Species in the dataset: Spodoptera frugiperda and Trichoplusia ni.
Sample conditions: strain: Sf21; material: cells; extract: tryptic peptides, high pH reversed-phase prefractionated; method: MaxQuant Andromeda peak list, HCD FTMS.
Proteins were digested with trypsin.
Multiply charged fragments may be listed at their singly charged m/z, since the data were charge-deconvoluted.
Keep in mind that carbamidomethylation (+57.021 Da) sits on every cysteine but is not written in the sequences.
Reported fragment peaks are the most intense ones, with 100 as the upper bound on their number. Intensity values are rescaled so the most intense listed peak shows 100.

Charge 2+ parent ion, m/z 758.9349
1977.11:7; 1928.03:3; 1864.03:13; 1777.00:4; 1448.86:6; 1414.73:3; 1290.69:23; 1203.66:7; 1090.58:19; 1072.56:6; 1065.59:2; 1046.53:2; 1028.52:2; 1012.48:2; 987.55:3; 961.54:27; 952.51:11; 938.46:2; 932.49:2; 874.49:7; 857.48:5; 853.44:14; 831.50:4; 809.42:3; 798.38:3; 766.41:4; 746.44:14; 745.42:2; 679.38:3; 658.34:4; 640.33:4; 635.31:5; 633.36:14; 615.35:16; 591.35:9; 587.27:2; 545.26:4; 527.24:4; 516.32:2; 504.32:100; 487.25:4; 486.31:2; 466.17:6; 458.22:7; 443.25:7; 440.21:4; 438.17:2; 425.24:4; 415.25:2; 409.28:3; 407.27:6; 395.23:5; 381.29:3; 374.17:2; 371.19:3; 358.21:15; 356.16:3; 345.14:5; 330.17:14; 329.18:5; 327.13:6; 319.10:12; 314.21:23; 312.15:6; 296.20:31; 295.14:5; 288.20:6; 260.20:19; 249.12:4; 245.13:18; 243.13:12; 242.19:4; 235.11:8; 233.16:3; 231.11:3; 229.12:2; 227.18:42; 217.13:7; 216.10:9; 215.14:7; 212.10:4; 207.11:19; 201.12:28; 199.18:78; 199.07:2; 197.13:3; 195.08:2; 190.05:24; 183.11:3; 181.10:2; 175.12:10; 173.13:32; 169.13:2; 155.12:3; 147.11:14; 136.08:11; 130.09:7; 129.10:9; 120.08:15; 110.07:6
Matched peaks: 147.11 y1 | 260.20 y2 | 407.27 y3 | 504.32 y4 | 633.36 y5 | 746.44 y6 | 961.54 y8 | 1090.58 y9 | 1203.66 y10 | 1290.69 y11 | 227.18 b2 | 314.21 b3 | 129.10 y1-H2O | 130.09 y1-NH3 | 242.19 y2-H2O | 486.31 y4-H2O | 615.35 y5-H2O | 857.48 y7-NH3 | 1072.56 y9-H2O | 296.20 b3-H2O | 409.28 b4-H2O | 199.18 a2 | 173.13 internal LS-CO | 183.11 internal LS-H2O | 201.12 internal LS | 215.14 internal LE-CO | 216.10 internal SQ | 217.13 internal PF-CO | 243.13 internal LE | 245.13 internal PF | 312.15 internal SLE-H2O | 327.13 internal ESQ-H2O | 329.18 internal SQI | 330.17 internal SLE | 345.14 internal ESQ | 356.16 internal EPF-H2O | 358.21 internal PFL | 374.17 internal EPF | 443.25 internal LSLE | 458.22 internal LESQ | 487.25 internal IEPF | 120.08 imm F
Best hit: ILSLESQIEPFLK
Certainty: very high
PTMs: none
Elemental formula: C71H117N15O21
Calculated monoisotopic mass: 1515.8548 Da
Share of listed intensity explained: 69%
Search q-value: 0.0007
Protein: Ragulator complex protein LAMTOR3 homolog (LOC118271993, A0A2H1WSZ5)
Residues: 103-115
Species: Spodoptera frugiperda
Neutral mass: 1515.855 Da
Cleavage: one end was not made by the enzyme